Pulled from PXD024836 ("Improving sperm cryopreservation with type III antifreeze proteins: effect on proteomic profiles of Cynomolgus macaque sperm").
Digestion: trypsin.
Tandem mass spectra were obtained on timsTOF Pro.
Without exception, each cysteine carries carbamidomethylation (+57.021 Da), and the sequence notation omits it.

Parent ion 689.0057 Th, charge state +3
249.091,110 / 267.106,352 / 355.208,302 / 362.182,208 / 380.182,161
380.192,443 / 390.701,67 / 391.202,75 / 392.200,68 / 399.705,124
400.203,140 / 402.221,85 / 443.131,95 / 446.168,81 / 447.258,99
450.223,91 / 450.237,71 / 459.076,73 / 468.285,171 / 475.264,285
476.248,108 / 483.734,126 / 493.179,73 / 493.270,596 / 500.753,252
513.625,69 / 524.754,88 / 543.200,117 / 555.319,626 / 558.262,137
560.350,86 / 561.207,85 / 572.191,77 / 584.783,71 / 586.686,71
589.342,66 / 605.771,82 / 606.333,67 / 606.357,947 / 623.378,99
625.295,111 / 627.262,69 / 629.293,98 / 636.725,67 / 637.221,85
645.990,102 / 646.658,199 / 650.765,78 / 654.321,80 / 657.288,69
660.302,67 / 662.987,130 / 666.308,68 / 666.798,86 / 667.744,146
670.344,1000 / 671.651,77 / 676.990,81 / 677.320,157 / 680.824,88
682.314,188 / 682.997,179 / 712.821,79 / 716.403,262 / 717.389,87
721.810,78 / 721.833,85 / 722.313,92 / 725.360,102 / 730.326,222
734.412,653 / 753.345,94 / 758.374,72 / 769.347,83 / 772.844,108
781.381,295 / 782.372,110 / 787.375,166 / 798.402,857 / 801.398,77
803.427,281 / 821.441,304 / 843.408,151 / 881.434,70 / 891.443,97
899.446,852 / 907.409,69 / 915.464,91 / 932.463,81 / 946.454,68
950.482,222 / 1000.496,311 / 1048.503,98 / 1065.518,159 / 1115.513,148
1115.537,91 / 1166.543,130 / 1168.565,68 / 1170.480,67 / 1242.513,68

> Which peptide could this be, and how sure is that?
EHLLLQSEDTTQDSLHAK
Conf.: firm, 99%
Close rivals: -

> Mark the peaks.
y(6) (670.34) | b(5) (606.36) | y(7) (798.40) | y(8) (899.45) | b(6) (734.41) | y(5) (555.32) | b(4) (493.27) | b(3) (380.19) | b(2) (267.11) | y(9) (1000.50) | b(7) (821.44) | y(3) (355.21) | y(7)-NH3 (781.38) | b(4)-H2O (475.26) | b(7)-H2O (803.43) | b(6)-H2O (716.40) | y(9) 2+ (500.75) | b(8) (950.48) | y(13) 2+ (730.33) | b(3)-H2O (362.18) | p-H2O 3+ (683.00) | y(4) (468.29) | b(9) (1065.52) | y(15) 2+ (843.41) | y(10) 2+ (558.26) | b(10) (1166.54) | y(7) 2+ (399.71) | b(11)-H2O 2+ (625.30) | b(2)-H2O (249.09) | y(17) 3+ (645.99) | b(9)-NH3 (1048.50) | y(16)-NH3 2+ (891.44) | y(10) (1115.54) | b(9)-NH3 2+ (524.75) | b(6)-NH3 (717.39) | y(13)-NH3 2+ (721.83) | b(7)-H2O 2+ (402.22) | b(8)-H2O (932.46) | y(8) 2+ (450.24) | y(8)-H2O (881.43) | y(12)-H2O 2+ (657.29) | y(12) 2+ (666.31) | y(7)-H2O 2+ (390.70)